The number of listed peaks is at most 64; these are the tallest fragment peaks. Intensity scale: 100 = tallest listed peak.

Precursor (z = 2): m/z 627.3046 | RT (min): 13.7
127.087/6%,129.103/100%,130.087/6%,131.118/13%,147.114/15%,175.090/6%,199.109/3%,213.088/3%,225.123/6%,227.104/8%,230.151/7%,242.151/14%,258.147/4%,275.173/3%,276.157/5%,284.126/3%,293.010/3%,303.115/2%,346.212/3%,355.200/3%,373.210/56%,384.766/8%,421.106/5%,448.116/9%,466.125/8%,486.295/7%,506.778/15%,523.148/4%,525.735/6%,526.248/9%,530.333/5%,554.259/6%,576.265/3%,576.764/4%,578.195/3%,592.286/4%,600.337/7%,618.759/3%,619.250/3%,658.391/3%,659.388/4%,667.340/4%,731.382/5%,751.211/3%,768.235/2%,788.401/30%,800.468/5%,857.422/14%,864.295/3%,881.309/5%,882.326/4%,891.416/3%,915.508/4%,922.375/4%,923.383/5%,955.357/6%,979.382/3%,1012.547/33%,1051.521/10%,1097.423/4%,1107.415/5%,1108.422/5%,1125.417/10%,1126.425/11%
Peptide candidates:
- AMGGYDLRDAGK: fairly confident, 90%
Modifications: none | Formula: C52H84N16O18S | Theoretical neutral mass: 1252.5870 Da | Intensity explained: 27% | Cleavages seen: 5 of 11 | Protein: Molybdopterin molybdenumtransferase (DEACI_1417, A0A8S0W7T0) | Position in protein: 621-632 | Organism: Acididesulfobacillus acetoxydans | Order not fixed by the main ion series: A1-M2, G3-D6, L7-D9
Explained peaks: 129.103 -> y(1)-H2O, 147.114 -> y(1), 1051.521 -> y(10), 175.090 -> a(2), 130.087 -> y(1)-NH3, 525.735 -> b(10)^2, 258.147 -> y(3)-NH3, 659.388 -> y(6), 275.173 -> y(3)
Looks chimeric with: IQPDAAQAIAQK, charge 2, m/z 627.35; its peaks: 242.151 -> b(2), 346.212 -> y(3), 530.333 -> y(5), 658.391 -> y(6), 800.468 -> y(8), 1012.547 -> y(10)

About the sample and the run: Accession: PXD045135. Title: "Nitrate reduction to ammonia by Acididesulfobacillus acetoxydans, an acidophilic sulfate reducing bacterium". Taxonomy: Acididesulfobacillus acetoxydans. Sample details: strain: DSM 29876; material: cells; medium: anoxic basal medium with glycerol and yeast extract; time: mid-exponential phase; treatment: sulfate as electron acceptor (20 mM sulfate). Protease used: trypsin. The fragmentation method was HCD, and the measurements were made on Orbitrap Exploris 480.